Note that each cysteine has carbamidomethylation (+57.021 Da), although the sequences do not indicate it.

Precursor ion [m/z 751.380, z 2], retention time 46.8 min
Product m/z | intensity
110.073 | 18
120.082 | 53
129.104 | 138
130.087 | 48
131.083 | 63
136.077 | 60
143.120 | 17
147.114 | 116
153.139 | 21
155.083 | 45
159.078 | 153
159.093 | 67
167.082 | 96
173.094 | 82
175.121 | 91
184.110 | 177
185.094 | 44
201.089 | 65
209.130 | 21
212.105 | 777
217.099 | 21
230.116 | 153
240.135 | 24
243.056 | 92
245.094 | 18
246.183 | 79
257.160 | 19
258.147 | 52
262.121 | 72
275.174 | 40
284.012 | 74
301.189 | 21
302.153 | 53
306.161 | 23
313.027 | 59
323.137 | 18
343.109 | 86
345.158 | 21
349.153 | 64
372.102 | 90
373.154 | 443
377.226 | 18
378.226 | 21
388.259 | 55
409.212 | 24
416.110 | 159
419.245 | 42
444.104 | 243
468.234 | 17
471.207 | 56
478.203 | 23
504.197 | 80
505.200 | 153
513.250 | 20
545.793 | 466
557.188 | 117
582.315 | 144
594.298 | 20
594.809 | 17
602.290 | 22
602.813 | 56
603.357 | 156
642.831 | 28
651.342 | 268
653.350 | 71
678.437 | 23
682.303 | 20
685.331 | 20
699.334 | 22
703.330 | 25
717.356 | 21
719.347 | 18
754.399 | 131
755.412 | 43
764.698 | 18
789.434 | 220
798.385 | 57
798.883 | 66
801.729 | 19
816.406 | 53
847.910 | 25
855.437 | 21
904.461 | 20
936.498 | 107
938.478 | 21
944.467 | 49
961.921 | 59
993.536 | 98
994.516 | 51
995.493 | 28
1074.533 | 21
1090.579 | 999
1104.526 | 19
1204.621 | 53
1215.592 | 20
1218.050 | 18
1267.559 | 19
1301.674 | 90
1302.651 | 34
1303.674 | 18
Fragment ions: 147.11 is y1, 275.17 is y2, 388.26 is y3, 603.36 is y5, 789.43 is y6, 936.50 is y7, 1090.58 is y9, 545.79 is y9^2, 1204.62 is y10, 602.81 is y10^2, 1301.67 is y11, 651.34 is y11^2, 201.09 is b2, 129.10 is y1-H2O, 130.09 is y1-NH3, 258.15 is y2-NH3, 594.30 is y10-NH3^2, 642.83 is y11-NH3^2, 173.09 is a2, 302.15 is int. PGF, 513.25 is int. PNPGF, 699.33 is int. PNPGFW, 703.33 is int. PGFWSQ, 120.08 is Imm-F, 159.09 is Imm-W
Peptide matches: {"AEPNPGFWSQLQK": "confident, 99%"}
Elemental formula: C69H100N18O20
Calculated monoisotopic mass: 1500.7361 Da
Intensity explained: 39%
Bonds covered: 9 of 12
Protein: Dual specificity phosphatase 28 (DUSP28, Q4G0W2)
Observed mass: 1500.745 Da

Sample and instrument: In terms of species, the sample is from Homo sapiens. How were the ions fragmented? By HCD.